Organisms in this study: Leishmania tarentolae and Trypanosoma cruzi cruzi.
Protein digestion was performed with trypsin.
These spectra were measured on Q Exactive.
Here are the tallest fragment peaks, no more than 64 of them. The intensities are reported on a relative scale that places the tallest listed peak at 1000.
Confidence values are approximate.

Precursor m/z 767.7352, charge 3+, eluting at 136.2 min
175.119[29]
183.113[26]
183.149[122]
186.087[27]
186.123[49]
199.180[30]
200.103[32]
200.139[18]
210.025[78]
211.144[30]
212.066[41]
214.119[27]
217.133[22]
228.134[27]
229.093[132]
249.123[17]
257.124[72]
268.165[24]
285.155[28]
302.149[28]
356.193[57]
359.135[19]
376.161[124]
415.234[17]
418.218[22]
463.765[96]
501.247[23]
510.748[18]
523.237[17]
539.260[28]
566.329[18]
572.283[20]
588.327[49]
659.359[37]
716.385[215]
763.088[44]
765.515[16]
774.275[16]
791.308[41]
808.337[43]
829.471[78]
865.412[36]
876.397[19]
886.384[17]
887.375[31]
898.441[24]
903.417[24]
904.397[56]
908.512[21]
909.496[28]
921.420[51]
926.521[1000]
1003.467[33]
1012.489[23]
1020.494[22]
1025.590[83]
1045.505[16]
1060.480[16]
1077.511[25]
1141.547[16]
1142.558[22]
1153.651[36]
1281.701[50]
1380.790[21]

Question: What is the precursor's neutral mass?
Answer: The calculation (m/z − 1.00728) × 3 returns 2300.184 Da.

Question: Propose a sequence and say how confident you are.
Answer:
* NNFFGGNGIVGAQVPIGAGLGWR (confident, 99%)

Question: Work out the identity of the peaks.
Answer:
926.521 y9
716.385 y7
229.093 b2
376.161 b3
183.149 internal PI-28
463.765 y9^2
1025.590 y10
829.471 y8
257.124 internal GAQ
356.193 internal VGAQ
904.397 b9-17
921.420 b9
1281.701 y13
588.327 y5
808.337 b8
212.066 b2-17
791.308 b8-17
659.359 y6
1153.651 y11
1003.467 b10-17
200.103 internal AQ
211.144 internal PI
175.119 y1
909.496 y9-17
285.155 internal NGI
228.134 internal QV
186.087 internal GAG
1077.511 b11
268.165 internal PIG
903.417 b9-18
1020.494 b10
418.218 y3
1380.790 y14
359.135 b3-17
200.139 internal QV-28
523.237 b4
415.234 y8^2
1060.480 b11-17

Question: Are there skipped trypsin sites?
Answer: Count: 0.